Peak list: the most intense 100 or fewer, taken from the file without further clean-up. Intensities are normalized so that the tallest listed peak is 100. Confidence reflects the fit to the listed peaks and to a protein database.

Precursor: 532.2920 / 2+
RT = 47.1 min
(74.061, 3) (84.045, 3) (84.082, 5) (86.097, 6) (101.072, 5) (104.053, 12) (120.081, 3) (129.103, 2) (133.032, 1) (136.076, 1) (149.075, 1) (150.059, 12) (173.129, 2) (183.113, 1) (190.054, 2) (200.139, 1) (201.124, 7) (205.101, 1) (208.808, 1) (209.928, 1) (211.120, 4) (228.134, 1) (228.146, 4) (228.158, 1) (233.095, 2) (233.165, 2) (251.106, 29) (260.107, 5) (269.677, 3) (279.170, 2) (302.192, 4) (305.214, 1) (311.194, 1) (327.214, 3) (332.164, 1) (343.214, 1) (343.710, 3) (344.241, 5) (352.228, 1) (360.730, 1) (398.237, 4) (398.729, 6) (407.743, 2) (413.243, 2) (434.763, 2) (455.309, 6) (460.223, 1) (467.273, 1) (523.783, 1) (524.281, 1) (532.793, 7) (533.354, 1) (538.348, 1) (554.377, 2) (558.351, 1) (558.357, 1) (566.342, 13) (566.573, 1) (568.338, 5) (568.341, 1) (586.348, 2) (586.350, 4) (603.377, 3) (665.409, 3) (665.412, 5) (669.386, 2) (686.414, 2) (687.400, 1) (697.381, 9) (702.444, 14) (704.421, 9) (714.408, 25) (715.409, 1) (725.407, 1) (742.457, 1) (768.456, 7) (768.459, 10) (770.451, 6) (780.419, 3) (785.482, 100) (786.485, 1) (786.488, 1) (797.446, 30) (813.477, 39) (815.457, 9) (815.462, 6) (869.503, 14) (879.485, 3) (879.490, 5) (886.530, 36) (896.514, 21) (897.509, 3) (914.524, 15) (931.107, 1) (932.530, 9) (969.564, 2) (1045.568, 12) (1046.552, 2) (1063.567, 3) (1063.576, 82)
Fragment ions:
- y(1), 150.059
- y(2), 251.106
- b(2), 228.146
- b(3), 327.214
- b(4), 455.309
- b(4) 2+, 228.158
- b(5), 586.350
- b(6), 714.408
- b(7), 813.477
- b(8), 914.524
- y(2)-H2O, 233.095
- y(3)-H2O, 332.164
- y(4)-H2O, 460.223
- b(2)-NH3, 211.120
- b(5)-H2O, 568.338
- b(6)-NH3, 697.381
- b(7)-H2O 2+, 398.237
- b(7)-NH3 2+, 398.729
- b(8)-H2O, 896.514
- a(5), 558.357
- a(6), 686.414
- a(7), 785.482
- a(8), 886.530
- prec-NH3 2+, 523.783
- prec, 1063.576
- imm(T), 74.061
- imm(Q-NH3), 84.045
- imm(K-NH3), 84.082
- imm(Q), 101.072
- imm(M), 104.053
- b(6) M+1, 715.409
- a(7) M+1, 786.485
- a(7) M+1, 786.488
- b(8)-H2O M+1, 897.509
Candidate: ARVKMQVTM
Confidence: confident
PTMs: none | Elemental formula: C44H82N14O12S2 | Precursor error: +1.5 ppm | Backbone bonds with an ion: 7 of 8 | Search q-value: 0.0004

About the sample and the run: Sampled organism(s): Homo sapiens. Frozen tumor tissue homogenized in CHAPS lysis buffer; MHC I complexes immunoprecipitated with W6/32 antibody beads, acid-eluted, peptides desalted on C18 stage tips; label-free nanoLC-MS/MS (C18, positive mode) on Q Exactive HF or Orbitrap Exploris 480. Sample conditions: material: lung tumor tissue; clinical group: non-small cell lung carcinoma; extract: MHC class I immunoprecipitation (W6/32), eluted peptides. Protease: none.